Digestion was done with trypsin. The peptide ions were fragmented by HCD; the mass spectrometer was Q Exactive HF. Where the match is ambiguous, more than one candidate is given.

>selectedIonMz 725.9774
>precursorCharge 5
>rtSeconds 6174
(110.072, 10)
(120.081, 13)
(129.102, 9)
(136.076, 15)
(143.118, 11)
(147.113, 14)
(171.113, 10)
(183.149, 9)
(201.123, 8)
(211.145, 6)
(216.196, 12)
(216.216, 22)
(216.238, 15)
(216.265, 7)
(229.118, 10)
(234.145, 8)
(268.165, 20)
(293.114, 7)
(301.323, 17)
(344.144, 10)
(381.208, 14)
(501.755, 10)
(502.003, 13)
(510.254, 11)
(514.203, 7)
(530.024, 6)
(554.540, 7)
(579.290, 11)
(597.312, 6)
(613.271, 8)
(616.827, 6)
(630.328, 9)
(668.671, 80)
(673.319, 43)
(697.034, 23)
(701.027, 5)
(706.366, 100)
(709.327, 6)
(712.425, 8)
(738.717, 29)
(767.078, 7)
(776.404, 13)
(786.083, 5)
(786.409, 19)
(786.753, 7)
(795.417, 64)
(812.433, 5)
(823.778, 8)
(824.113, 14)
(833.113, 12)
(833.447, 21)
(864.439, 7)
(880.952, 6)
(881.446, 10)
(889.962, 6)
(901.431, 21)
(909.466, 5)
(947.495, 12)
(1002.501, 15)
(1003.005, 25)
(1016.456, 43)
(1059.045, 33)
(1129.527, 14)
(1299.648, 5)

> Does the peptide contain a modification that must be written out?
None to report.

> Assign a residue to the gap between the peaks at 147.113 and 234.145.
The step is 87.032; serine (S) has residue mass 87.032 and matches it.

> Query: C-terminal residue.
Residue: lysine (K).

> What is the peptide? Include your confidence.
VSGARMHAAYIRPGGVHQDLPLGLLDDIYEFSK
Estimated probability: 99%
Other candidates: none found

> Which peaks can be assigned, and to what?
110.072 is H immonium | 120.081 is F immonium | 129.102 is y1-H2O+ | 136.076 is Y immonium | 143.118 is int. LG-CO | 147.113 is y1+ | 171.113 is int. LG | 183.149 is int. LP-CO | 201.123 is int. DL-CO | 211.145 is int. LP | 229.118 is int. DL | 234.145 is y2+ | 268.165 is int. PLG | 293.114 is int. YE | 344.144 is int. LDD | 510.254 is y4+ | 630.328 is b18+++ | 668.671 is b19+++ | 673.319 is y5+ | 706.366 is b20+++ | 738.717 is b21+++ | 776.404 is b22+++ | 786.409 is y6+ | 795.417 is b23+++ | 812.433 is b16++ | 833.113 is b24+++ | 833.447 is b24+++ M+1 | 880.952 is b17++ | 881.446 is b9+ | 901.431 is y7+ | 947.495 is b27+++ | 1002.501 is b19++ | 1003.005 is b19++ M+1 | 1016.456 is y8+ | 1059.045 is b20++ | 1299.648 is y11+